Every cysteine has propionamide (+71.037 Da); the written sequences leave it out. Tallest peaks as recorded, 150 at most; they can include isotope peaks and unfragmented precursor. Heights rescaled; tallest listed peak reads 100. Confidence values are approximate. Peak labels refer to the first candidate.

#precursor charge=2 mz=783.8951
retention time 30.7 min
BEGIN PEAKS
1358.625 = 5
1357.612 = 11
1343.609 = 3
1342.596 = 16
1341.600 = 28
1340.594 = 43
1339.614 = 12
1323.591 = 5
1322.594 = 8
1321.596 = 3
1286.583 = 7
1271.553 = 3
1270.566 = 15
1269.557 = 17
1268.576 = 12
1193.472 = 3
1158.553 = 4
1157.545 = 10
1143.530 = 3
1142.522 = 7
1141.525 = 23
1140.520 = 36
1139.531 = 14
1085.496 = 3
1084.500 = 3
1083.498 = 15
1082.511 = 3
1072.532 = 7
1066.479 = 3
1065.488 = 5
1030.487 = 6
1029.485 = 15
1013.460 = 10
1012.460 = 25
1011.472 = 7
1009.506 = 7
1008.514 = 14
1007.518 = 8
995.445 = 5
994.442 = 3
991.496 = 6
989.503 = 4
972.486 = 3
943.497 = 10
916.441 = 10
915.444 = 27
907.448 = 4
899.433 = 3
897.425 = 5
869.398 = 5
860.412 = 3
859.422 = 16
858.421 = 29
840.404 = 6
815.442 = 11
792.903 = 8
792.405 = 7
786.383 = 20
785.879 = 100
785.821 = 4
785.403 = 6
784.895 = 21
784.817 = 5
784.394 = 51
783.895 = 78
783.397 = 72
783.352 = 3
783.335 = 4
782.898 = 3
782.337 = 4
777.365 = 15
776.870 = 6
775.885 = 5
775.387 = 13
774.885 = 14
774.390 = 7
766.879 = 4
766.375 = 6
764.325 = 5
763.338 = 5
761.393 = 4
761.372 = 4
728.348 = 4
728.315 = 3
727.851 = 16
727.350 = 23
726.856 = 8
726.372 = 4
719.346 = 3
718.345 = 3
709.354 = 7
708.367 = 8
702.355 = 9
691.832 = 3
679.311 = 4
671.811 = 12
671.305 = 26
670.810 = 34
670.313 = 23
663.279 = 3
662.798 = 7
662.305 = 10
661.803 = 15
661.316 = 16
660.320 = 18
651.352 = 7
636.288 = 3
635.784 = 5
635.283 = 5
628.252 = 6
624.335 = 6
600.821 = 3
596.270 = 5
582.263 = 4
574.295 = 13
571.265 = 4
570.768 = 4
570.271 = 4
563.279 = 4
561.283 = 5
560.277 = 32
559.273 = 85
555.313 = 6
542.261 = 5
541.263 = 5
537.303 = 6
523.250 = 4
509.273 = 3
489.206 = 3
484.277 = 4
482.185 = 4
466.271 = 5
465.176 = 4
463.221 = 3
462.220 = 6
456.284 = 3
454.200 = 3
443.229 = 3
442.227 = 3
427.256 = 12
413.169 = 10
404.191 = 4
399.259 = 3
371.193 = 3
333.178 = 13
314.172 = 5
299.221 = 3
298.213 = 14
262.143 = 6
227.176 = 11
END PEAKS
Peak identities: {"262.143": "y2", "333.178": "y3", "462.220": "y4", "559.273": "y5", "660.320": "y6", "761.372": "y7", "858.421": "y8", "915.444": "y9", "1012.460": "y10", "1083.498": "y11", "1140.520": "y12", "570.768": "y12 2+", "1269.557": "y13", "635.283": "y13 2+", "1340.594": "y14", "670.810": "y14 2+", "727.350": "y15 2+", "227.176": "b2", "298.213": "b3", "427.256": "b4", "484.277": "b5", "555.313": "b6", "709.354": "b8", "907.448": "b10", "1008.514": "b11", "541.263": "y5-H2O", "840.404": "y8-H2O", "897.425": "y9-H2O", "994.442": "y10-H2O", "995.445": "y10-NH3", "1065.488": "y11-H2O", "1322.594": "y14-H2O", "661.803": "y14-H2O 2+", "718.345": "y15-H2O 2+", "466.271": "b5-H2O", "537.303": "b6-H2O", "399.259": "a4", "456.284": "a5", "774.885": "precursor-H2O 2+", "314.172": "internal IAE", "371.193": "internal IAEG", "413.169": "internal PEAD", "463.221": "y4 isotope", "560.277": "y5 isotope", "561.283": "y5 2nd isotope", "571.265": "y12 2+ isotope", "635.784": "y13 2+ isotope", "636.288": "y13 2+ 2nd isotope", "662.305": "y14-H2O 2+ isotope", "727.851": "y15 2+ isotope", "728.348": "y15 2+ 2nd isotope", "775.387": "precursor-H2O 2+ isotope", "775.885": "precursor-H2O 2+ 2nd isotope", "859.422": "y8 isotope", "916.441": "y9 isotope", "1013.460": "y10 isotope", "1084.500": "y11 isotope", "1085.496": "y11 2nd isotope", "1141.525": "y12 isotope", "1142.522": "y12 2nd isotope", "1143.530": "y12 3rd isotope", "1270.566": "y13 isotope", "1323.591": "y14-H2O isotope", "1341.600": "y14 isotope", "1342.596": "y14 2nd isotope", "1343.609": "y14 3rd isotope"}
Plausible peptides:
* IIAEGAN(-17.03)GPTTPEADK: leaning, 75%
* none of these: doubtful, 25%

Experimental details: Sample species: Homo sapiens. Sample details: material: cerebral cortex; clinical group: chronic traumatic encephalopathy; extract: sarkosyl-insoluble fraction. The proteins were cleaved with trypsin. Note that the instrument was timsTOF Pro.